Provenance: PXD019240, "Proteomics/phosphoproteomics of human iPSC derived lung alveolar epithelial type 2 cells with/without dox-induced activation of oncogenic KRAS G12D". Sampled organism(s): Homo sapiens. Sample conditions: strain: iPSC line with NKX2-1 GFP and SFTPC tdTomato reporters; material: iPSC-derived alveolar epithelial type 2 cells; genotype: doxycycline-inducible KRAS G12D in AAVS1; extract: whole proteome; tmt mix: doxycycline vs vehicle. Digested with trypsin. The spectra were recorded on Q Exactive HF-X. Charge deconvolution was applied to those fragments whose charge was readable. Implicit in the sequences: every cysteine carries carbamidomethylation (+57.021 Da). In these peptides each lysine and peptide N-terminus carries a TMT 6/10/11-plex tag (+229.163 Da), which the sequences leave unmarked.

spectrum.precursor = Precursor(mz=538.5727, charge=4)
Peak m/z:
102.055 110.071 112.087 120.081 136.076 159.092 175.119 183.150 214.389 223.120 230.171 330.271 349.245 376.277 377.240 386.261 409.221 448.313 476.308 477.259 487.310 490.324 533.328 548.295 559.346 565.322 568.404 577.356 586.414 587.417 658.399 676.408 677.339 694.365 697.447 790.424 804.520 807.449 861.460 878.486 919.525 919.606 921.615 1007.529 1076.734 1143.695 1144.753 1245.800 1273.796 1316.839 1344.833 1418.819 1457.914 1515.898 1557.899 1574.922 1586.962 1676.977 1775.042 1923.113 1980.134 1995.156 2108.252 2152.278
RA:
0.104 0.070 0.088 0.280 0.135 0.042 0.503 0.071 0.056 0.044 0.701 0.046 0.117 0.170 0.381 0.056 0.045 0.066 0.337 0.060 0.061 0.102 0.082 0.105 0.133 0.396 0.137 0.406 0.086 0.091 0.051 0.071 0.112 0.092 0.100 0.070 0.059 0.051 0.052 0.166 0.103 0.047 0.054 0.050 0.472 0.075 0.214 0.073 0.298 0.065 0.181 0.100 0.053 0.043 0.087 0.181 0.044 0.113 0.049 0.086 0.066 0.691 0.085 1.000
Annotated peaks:
y1 175.119
y4 565.322
y5 694.365
y6 807.449
y7 878.486
y8 1007.529
y11 1574.922
y13 1775.042
b1 377.240
b2 476.308
b3 577.356
b6 1144.753
b7 1273.796
b8 1344.833
b9 1457.914
b10 1586.962
y3-NH3 477.259
y4-NH3 548.295
y5-NH3 677.339
y6-NH3 790.424
y7-NH3 861.460
y11-NH3 1557.899
b3-H2O 559.346
a1 349.245
a2 448.313
a7 1245.800
a8 1316.839
internal KE 487.310
internal PLK 568.404
internal PLKE 697.447
imm. E 102.055
imm. R-NH3 112.087
imm. F 120.081
imm. Y 136.076
cleaved tag 230.171
Hits: {"FVTPLKEALEAYRR": "secure, 99%"}
PTMs: only the fixed ones
Formula: C94[13C]8H165N23[15N]2O25
Monoisotopic mass: 2150.2618 Da
Error: -0.0 ppm
Explained intensity: 59%
Backbone bonds with an ion: 9 of 13
Protein: DNA polymerase epsilon subunit 3 (POLE3, Q9NRF9)
Residues: 81-94
Taxon: Homo sapiens